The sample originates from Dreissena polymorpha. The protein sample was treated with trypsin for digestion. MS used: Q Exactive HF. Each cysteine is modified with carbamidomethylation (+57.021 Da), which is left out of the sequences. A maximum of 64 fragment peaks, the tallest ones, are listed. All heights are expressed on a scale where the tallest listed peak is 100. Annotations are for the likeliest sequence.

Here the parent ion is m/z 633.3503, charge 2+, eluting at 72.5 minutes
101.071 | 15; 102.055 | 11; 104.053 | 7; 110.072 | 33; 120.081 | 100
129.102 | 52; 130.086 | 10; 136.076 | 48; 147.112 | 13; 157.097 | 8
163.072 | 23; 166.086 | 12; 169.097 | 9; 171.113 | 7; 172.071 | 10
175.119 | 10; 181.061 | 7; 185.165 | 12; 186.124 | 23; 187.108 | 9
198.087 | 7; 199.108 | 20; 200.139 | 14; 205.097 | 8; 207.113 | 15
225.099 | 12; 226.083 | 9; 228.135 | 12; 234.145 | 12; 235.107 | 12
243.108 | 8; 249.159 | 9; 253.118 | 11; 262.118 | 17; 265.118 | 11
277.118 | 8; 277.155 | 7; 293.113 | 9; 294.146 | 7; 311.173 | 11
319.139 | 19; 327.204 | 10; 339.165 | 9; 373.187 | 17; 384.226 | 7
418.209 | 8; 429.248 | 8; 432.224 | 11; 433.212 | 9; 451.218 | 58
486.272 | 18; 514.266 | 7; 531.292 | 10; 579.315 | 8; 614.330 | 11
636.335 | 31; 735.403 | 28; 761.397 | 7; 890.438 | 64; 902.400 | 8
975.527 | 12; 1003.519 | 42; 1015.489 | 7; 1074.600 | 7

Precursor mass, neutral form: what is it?
1264.686 Da = 2 × (m/z − 1.00728).

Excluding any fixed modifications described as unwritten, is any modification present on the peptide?
No.

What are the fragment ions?
166.086 (y1 +F), 253.118 (y2 +S), 451.218 (y4 +PT), 579.315 (y5 +K), 636.335 (y6 +G), 735.403 (y7 +V), 157.097 (b2 +VG), 418.209 (b4 +FN), 531.292 (b5 +L), 235.107 (y2-H2O), 433.212 (y4-H2O), 514.266 (b5-NH3), 129.102 (a2), 319.139 (GFN internal), 327.204 (NLV internal), 384.226 (NLVG internal), 432.224 (GFNL internal), 120.081 (Imm-F)

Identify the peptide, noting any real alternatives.
VGFNLVGKPTSF 0.99

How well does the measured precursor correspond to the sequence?
The calculated m/z comes out at 633.3481, for an error of +3.5 ppm.

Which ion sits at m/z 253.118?
m/z 253.118 represents y2, namely the last 2 residues (SF), charge 1+.

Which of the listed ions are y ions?
y1, y2, y4, y5, y6 and y7.